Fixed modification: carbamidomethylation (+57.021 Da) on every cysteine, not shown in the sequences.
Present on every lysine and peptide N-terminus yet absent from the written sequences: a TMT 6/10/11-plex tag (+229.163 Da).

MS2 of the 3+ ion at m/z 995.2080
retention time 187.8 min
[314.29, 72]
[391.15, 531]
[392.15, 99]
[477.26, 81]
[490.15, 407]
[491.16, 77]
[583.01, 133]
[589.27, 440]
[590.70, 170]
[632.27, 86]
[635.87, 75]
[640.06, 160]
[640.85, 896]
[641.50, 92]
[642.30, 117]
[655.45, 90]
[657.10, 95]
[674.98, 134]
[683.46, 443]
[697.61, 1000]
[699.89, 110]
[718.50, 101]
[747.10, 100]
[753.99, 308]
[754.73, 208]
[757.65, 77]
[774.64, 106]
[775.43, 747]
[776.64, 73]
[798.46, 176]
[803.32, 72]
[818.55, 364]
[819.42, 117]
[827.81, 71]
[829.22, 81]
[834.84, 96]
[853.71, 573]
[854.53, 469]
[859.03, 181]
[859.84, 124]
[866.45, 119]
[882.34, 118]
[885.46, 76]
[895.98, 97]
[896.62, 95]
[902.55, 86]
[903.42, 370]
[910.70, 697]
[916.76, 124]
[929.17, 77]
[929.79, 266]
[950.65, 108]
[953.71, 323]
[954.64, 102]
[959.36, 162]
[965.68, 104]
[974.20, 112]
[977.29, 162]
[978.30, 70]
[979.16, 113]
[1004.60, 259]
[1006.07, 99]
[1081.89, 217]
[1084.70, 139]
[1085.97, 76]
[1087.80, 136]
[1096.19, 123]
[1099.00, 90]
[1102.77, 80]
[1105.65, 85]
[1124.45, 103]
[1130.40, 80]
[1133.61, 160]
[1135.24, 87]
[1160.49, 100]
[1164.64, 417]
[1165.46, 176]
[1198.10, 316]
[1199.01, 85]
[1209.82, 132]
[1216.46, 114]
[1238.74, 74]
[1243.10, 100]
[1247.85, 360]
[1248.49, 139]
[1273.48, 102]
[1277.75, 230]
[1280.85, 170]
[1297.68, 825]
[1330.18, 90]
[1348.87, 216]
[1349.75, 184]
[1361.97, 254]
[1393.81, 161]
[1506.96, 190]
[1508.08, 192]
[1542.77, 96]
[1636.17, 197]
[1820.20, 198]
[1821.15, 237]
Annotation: 391.15 [y3] | 490.15 [y4] | 589.27 [y5] | 718.50 [y6] | 775.43 [y7] | 903.42 [y8] | 1004.60 [y9] | 1164.64 [y10] | 583.01 [y10(2+)] | 1277.75 [y11] | 1348.87 [y12] | 674.98 [y12(2+)] | 683.46 [b4] | 953.71 [b7] | 1081.89 [b9] | 1209.82 [b10] | 1280.85 [b11] | 1393.81 [b12] | 697.61 [b12(2+)] | 1506.96 [b13] | 753.99 [b13(2+)] | 1636.17 [b14] | 818.55 [b14(2+)] | 1820.20 [b16] | 910.70 [b16(2+)] | 1133.61 [b20(2+)] | 1198.10 [b21(2+)] | 1247.85 [b22(2+)] | 1297.68 [b23(2+)] | 1361.97 [b24(2+)] | 885.46 [y8-H2O] | 1096.19 [b19-H2O(2+)] | 1238.74 [b22-H2O(2+)] | 392.15 [y3 isotope] | 491.16 [y4 isotope] | 954.64 [b7 isotope] | 1165.46 [y10 isotope] | 1349.75 [y12 isotope] | 1508.08 [b13 isotope] | 1821.15 [b16 isotope]
ID: LNLIAQAGAQALIEAICTQGEVVESR (secure, 99%)
Modifications: only the fixed ones; Mass error: +0.4 ppm; Protein match: Ubiquitinconjugating enzyme subfamily protein (PAPYR_6789, A0ABQ8UK41); Precursor neutral mass: 2982.602 Da; Order not shown by the fragments: L1-I4, A5-A7, G8-A9, S25-R26

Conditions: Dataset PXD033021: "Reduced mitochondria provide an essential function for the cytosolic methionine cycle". The sample comes from Paratrimastix pyriformis. The sample: material: cells; tmt channels: differential centrifugation subcellular fractions (LOPIT). Proteins were digested with trypsin. Fragment spectra were generated by CID and measured on Orbitrap Fusion. Fragment masses are of low resolution, good to about 0.5 m/z.